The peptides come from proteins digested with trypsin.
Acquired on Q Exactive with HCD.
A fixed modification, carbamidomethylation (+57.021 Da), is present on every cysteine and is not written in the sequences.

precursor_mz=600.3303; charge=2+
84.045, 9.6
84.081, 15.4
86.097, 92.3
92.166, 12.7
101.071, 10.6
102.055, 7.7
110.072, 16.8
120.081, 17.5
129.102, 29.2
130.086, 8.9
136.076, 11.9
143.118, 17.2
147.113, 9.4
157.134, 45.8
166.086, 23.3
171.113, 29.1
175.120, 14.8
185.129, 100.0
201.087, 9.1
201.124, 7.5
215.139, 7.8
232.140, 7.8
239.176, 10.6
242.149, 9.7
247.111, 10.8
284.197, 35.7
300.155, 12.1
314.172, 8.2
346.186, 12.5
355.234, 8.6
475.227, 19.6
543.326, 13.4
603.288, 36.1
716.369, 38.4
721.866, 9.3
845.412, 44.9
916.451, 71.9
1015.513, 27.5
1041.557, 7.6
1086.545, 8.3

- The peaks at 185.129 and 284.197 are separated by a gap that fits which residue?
  Spacing 99.068 -> valine (V), residue mass 99.068.

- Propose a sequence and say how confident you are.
  * LAVAELQENGR, 0.99

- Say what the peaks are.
  y1 +R 175.120; y2 +G 232.140; y3 +N 346.186; y4 +E 475.227; y5 +Q 603.288; y6 +L 716.369; y7 +E 845.412; y8 +A 916.451; y9 +V 1015.513; y10 +A 1086.545; b2 +LA 185.129; b3 +V 284.197; b4 +A 355.234; a2 157.134; internal-AV-CO 143.118; internal-AV 171.113; internal-AE 201.087; internal-LQ 242.149; internal-VAE 300.155; internal-AEL 314.172; E-H2O immonium 84.045; L/I immonium 86.097; Q immonium 101.071; E immonium 102.055

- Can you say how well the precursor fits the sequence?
  Error in ppm: +12.9 (calculated m/z 600.3226).

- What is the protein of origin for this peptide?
  Glucose 1,6-bisphosphate synthase (Pgm2l1, Q8CAA7), residues 338 to 348.

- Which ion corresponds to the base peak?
  The ion b2 gives the peak at m/z 185.129; it corresponds to the first 2 residues (LA), charge 1+.